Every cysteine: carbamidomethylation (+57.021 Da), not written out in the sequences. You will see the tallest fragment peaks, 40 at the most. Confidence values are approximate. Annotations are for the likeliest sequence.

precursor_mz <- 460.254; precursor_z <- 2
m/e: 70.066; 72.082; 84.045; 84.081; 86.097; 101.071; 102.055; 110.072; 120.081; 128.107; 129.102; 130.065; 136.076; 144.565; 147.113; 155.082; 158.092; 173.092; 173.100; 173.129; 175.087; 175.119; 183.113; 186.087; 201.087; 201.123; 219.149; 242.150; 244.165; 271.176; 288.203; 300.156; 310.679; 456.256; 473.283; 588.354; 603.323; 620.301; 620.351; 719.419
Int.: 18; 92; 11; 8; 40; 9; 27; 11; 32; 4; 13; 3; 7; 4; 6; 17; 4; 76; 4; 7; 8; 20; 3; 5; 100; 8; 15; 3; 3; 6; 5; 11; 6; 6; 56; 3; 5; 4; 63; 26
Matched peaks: y1 = 175.119, y2 = 288.203, y4 = 473.283, y5 = 620.351, y5++ = 310.679, y6 = 719.419, b2 = 201.087, b3 = 300.156, y1-NH3 = 158.092, y2-NH3 = 271.176, y4-NH3 = 456.256, y5-NH3 = 603.323, a2 = 173.092, int GQ = 186.087, int QL = 242.150, immonium V = 72.082, immonium E-H2O = 84.045, immonium L/I = 86.097, immonium Q = 101.071, immonium E = 102.055, immonium F = 120.081
Top hit: AEVFGQLR
Est. probability: 0.99
Modified residues: none
Calculated monoisotopic mass: 918.4923 Da
Order not shown by the fragments: A1-E2, G5-Q6

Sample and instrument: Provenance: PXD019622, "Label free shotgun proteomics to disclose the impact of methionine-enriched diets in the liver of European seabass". The material is from Dicentrarchus labrax. Experimental condition: material: liver; time: 85 days of feeding. Proteolysis: trypsin. The spectra were recorded on Q Exactive.